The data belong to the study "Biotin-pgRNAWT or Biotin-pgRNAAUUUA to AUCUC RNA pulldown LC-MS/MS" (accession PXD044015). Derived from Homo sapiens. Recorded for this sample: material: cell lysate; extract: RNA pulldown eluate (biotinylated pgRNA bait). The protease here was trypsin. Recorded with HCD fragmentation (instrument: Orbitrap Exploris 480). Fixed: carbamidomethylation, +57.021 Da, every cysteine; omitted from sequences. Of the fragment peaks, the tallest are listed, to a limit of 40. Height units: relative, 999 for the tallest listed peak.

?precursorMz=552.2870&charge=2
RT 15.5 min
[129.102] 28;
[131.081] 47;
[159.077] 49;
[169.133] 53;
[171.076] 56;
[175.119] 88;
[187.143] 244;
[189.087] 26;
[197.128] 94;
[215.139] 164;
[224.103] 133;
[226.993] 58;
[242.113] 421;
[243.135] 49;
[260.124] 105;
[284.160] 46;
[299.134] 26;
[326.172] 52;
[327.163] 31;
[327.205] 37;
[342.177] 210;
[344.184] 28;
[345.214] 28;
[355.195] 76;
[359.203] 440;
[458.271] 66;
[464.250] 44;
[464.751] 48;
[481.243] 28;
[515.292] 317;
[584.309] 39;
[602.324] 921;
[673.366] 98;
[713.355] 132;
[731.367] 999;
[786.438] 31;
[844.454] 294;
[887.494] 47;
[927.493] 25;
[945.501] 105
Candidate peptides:
- ASTLESGVPSR: 0.99
Modified residues: none | Calculated mass: 1102.5619 Da | Precursor error: -2.2 ppm | Matched intensity: 91% | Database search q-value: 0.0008 | Measured neutral mass: 1102.559 Da
Explained peaks: y1 (175.119) | y3 (359.203) | y4 (458.271) | y5 (515.292) | y6 (602.324) | y7 (731.367) | y8 (844.454) | y9 (945.501) | b2 (159.077) | b3 (260.124) | y3-NH3 (342.177) | y6-H2O (584.309) | y7-H2O (713.355) | y9-H2O (927.493) | y9-H2O^2+ (464.250) | b3-H2O (242.113) | b4-H2O (355.195) | a2 (131.081) | int VP-CO (169.133) | int ST-H2O (171.076) | int TL-CO (187.143) | int ST (189.087) | int VP (197.128) | int TL (215.139) | int LE (243.135) | int VPS (284.160) | int TLE-H2O (326.172) | int TLE (344.184) | y9-H2O^2+ 13C (464.751)